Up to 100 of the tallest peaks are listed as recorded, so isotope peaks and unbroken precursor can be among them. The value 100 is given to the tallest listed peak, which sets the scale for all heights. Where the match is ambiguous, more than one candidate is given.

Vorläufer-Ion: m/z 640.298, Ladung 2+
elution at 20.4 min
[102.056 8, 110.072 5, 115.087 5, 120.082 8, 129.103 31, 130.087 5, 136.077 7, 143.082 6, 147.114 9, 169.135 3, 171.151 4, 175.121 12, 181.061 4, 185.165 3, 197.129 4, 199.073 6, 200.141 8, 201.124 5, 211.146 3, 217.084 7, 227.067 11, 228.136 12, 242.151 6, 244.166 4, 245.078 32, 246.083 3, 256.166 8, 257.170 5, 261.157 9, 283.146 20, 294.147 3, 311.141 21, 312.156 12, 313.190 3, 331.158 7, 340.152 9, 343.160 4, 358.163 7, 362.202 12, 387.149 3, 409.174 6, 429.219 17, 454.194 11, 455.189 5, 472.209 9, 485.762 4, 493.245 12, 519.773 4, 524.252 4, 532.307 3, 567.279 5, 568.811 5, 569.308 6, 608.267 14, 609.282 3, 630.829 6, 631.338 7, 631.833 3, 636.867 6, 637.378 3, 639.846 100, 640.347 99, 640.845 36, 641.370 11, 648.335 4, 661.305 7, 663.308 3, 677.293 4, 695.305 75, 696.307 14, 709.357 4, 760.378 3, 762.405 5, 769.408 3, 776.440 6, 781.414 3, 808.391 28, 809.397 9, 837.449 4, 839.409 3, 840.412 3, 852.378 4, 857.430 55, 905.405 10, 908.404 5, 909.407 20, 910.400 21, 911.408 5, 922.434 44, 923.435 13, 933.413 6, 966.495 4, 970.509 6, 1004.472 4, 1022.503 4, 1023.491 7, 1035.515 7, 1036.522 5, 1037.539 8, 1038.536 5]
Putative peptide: EDINISDMTNK
Confidence in the match: high
Chemical formula: C51H86N14O22S | Theoretical neutral mass: 1278.5762 Da | Cleavages seen: 9 of 10 | Precursor neutral mass: 1278.581 Da | Order not fixed by the main ion series: E1-D2
Peak assignments:
mz,ion
695.305,y6
922.434,y8
245.078,b2
129.103,y1-H2O
808.391,y7
696.307,y6 M+1
608.267,y5
923.435,y8 M+1
493.245,y4
362.202,y3
454.194,b4-H2O
227.067,b2-H2O
905.405,y8-NH3
261.157,y2
472.209,b4
147.114,y1
809.397,y7 M+1
340.152,b3-H2O
102.056,a1
217.084,a2
1035.515,y9
358.163,b3
130.087,y1-NH3
1036.522,y9 M+1
567.279,b5-H2O
677.293,y6-H2O
343.160,DIN internal
246.083,b2 M+1
Further peaks fit a co-eluting peptide: YFIPVHGEYR (2+), giving y1 175.121, b2 311.141, y4 524.252, y5 661.305, y6 760.378, y7 857.430, y8 970.509

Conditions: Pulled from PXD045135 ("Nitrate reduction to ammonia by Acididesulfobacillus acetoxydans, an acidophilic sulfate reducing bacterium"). The origin of the sample is Acididesulfobacillus acetoxydans. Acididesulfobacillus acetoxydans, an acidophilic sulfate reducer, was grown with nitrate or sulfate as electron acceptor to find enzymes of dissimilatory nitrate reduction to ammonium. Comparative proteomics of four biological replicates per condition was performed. Experimental condition: strain: DSM 29876; material: cells; medium: anoxic basal medium with glycerol and yeast extract; time: mid-exponential phase; treatment: nitrate as electron acceptor (20 mM nitrate). The sample was digested using trypsin. Acquisition: HCD on Orbitrap Exploris 480.